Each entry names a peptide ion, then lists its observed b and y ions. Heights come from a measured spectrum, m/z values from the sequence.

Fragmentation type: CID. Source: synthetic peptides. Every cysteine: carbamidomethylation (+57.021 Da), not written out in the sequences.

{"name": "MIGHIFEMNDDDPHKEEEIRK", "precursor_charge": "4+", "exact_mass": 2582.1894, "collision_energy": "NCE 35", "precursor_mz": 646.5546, "masses": [245.132,273.174,276.652,302.153,303.214,337.695,350.186,356.865,389.216,402.217,414.707,416.298,427.558,439.212,466.264,480.228,504.243,534.793,537.249,542.257,545.341,551.566,552.296,583.320,585.937,594.762,628.951,637.278,652.276,674.383,677.974,680.293,698.347,699.365,709.789,715.669,723.307,755.860,758.316,761.002,780.362,803.426,812.882,813.035,818.057,826.845,828.407,878.402,890.893,931.521,942.923,955.414,959.448,1016.457,1019.935,1073.491,1165.632,1188.518,1418.572], "heights": [60,10,20,20,20,20,20,10,150,20,50,70,60,50,180,80,60,120,50,210,70,10,120,750,350,90,330,300,10,50,150,50,350,180,180,140,40,490,20,100,1000,100,820,620,660,30,330,230,30,40,90,20,150,100,20,100,40,20,20], "label": ["b2","y4^2","b5^2","b3","y2","y5^2","b6^2","y8^3","y9^3","y6^2","b7^2","y3","y10^3","b4","y7^2","b8^2","y12^3","y8^2","b9^2","y13^3","y4","b14^3","b5","y9^2","y14^3","b10^2","y15^3","b16^3","b11^2","y5","y16^3","b17^3","y11^2","b6","b12^2","y17^3","b18^3","y12^2","b13^2","b19^3","y19^3","y6","y13^2","b20^3","y20^3","b14^2","b7","y14^2","b15^2","y7","y15^2","b16^2","b8","y16^2","b17^2","b9","y9","b10","b12"]}

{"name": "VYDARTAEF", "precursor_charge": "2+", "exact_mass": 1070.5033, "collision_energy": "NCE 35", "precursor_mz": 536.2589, "masses": [166.086,263.139,295.129,353.680,366.166,378.166,389.198,449.203,453.719,467.214,486.725,605.304,623.315,694.352,706.352,777.389,809.379,906.432,972.442], "heights": [120,230,80,20,30,100,30,50,420,80,120,110,90,160,60,300,1000,560,70], "label": ["y1","b2","y2","b6^2","y3","b3","b7^2","b4","b8^2","y4","y8^2","b5","y5","y6","b6","b7","y7","b8","y8"]}

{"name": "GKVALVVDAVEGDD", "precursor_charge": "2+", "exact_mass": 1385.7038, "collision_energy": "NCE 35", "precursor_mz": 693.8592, "masses": [249.072,285.192,306.093,356.229,435.136,469.313,476.795,534.204,541.316,568.382,569.827,605.241,627.340,665.348,667.450,720.268,782.477,819.337,853.514,918.405,952.583,1031.489,1081.625,1102.526,1138.647,1201.595], "heights": [60,40,80,90,260,310,30,170,40,820,270,180,950,530,1000,450,150,830,160,360,650,130,380,40,60,30], "label": ["y2","b3","y3","b4","y4","b5","b10^2","y5","b11^2","b6","b12^2","y6","b13^2","y13^2","b7","y7","b8","y8","b9","y9","b10","y10","b11","y11","b12","y12"]}

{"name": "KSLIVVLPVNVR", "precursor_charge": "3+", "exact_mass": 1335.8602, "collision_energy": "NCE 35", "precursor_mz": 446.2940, "masses": [292.679,320.723,349.221,377.265,388.230,398.756,425.792,475.326,487.299,532.347,541.371,584.352,640.439,697.436,753.523], "heights": [730,120,200,500,50,20,40,20,50,10,70,1000,590,40,270], "label": ["y5^2","b6^2","y6^2","b7^2","y3","y7^2","b8^2","b9^2","y4","b10^2","b5","y5","b6","y6","b7"]}

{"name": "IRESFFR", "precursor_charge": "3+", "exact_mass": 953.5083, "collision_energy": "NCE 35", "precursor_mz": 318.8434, "masses": [161.597,175.119,200.121,235.132,243.637,270.192,278.648,322.187,343.169,390.706,399.235,421.219,469.256,486.267,556.288,633.336], "heights": [194,613,129,742,484,194,129,258,32,65,387,1000,677,709,32,32], "label": ["y2^2","y1","b3^2","y3^2","b4^2","b2","y4^2","y2","y5^2","b6^2","b3","y6^2","y3","b4","y4","b5"]}

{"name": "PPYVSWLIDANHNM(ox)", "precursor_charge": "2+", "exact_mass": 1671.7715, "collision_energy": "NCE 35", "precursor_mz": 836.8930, "masses": [280.096,358.176,415.677,417.155,457.245,472.219,531.198,544.277,565.258,602.235,608.774,658.309,697.349,717.262,730.356,739.840,754.370,788.367,830.346,843.440,943.430,956.524,1071.551,1129.510,1142.588,1216.542,1256.631,1315.610,1393.690,1478.673,1575.726], "heights": [40,70,20,120,210,10,80,120,20,350,40,70,340,380,130,30,1000,300,150,110,190,270,630,140,90,210,130,40,160,30,20], "label": ["y2","b3","y7^2","y3","b4","y8^2","y4","b5","y9^2","y5","y10^2","y11^2","b12^2","y6","b6","y12^2","b13^2","y13^2","y7","b7","y8","b8","b9","y9","b10","y10","b11","y11","b12","y12","y13"]}

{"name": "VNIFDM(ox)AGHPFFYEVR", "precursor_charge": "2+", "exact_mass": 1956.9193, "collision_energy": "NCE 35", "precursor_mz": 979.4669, "masses": [403.230,566.293,589.298,685.322,713.362,742.835,807.371,816.369,860.430,864.392,872.911,929.933,957.483,1001.451,1094.542,1151.563,1222.600,1245.572,1369.636,1392.641,1484.663,1555.704,1631.731,1684.746,1783.815], "heights": [39,78,20,118,98,78,39,137,39,39,118,59,1000,274,157,216,98,39,59,39,59,39,20,59,39], "label": ["y3","y4","b5","y11^2","y5","y12^2","b7","y13^2","y6","b8","y14^2","y15^2","y7","b9","y8","y9","y10","b11","y11","b12","y12","b13","y13","b14","b15"]}

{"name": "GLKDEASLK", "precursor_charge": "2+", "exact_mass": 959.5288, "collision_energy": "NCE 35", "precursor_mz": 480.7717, "masses": [147.113,171.113,260.197,299.208,347.229,395.719,414.235,418.266,452.261,543.277,547.309,614.314,662.336,701.346,790.430,814.430], "heights": [50,30,40,20,60,1000,120,160,240,80,190,50,770,50,310,140], "label": ["y1","b2","y2","b3","y3","y7^2","b4","y4","y8^2","b5","y5","b6","y6","b7","y7","b8"]}

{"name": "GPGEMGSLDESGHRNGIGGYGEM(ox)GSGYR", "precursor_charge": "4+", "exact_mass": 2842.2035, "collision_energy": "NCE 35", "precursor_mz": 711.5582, "masses": [338.182,341.146,343.650,395.204,408.171,436.682,472.186,482.236,518.214,527.895,529.208,539.257,546.724,565.590,575.235,576.262,584.597,595.269,603.604,624.280,627.756,631.777,657.959,660.288,667.294,676.966,686.293,719.980,743.331,762.828,768.992,772.342,787.999,791.339,795.360,815.335,817.010,835.029,836.017,844.351,847.881,863.889,872.357,876.392,878.043,890.371,892.400,897.050,904.903,929.401,935.916,973.393,986.434,1000.437,1014.945,1035.420,1057.951,1079.466,1092.442,1149.463], "heights": [10,70,40,50,20,30,40,50,30,20,20,310,20,30,40,30,30,10,50,70,20,20,80,20,80,90,190,20,50,70,370,80,60,480,40,50,40,1000,250,90,70,30,160,130,130,10,70,920,60,10,10,30,180,20,90,10,20,130,10,30], "label": ["y2","b4","y6^2","y3","y7^2","y8^2","b5","y4","y9^2","b16^3","b6","y5","y10^2","b17^3","y11^2","y16^3","b18^3","y17^3","b19^3","y18^3","b13^2","y12^2","b20^3","y13^2","y19^3","b21^3","y6","b22^3","y21^3","b15^2","b23^3","y22^3","b24^3","b16^2","y15^2","y7","b25^3","y24^3","b26^3","b9","b17^2","y16^2","y8","b18^2","y25^3","b27^3","y17^2","y26^3","b19^2","y27^3","y18^2","b10","b20^2","y19^2","b21^2","y9","y20^2","b22^2","y10","y11"]}

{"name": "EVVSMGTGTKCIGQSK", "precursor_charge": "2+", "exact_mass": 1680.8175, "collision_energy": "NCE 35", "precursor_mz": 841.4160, "masses": [328.187,415.219,419.225,532.309,540.279,546.259,568.790,603.281,634.310,660.818,677.826,692.340,704.328,724.847,727.361,768.363,776.895,820.435,862.398,921.482,978.504,990.492,1079.551,1136.573,1150.523,1263.607,1267.613,1320.629,1354.645,1448.687,1453.714,1535.719], "heights": [44,44,289,156,44,44,200,22,244,44,1000,333,44,44,978,67,267,222,22,156,533,67,289,1000,89,244,222,67,311,133,67,44], "label": ["b3","b4","y4","y5","y10^2","b5","y11^2","b6","y12^2","b13^2","y13^2","y6","b7","b14^2","y14^2","b15^2","y15^2","y7","b9","y8","y9","b10","y10","y11","b11","b12","y12","b13","y13","b14","y14","b15"]}

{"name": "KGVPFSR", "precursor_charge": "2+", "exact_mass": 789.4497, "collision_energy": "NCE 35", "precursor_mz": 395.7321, "masses": [186.124,253.640,285.192,303.174,409.219,506.272,605.341,616.345,662.362], "heights": [30,30,179,30,30,1000,104,15,896], "label": ["b2","y4^2","b3","y5^2","y3","y4","y5","b6","y6"]}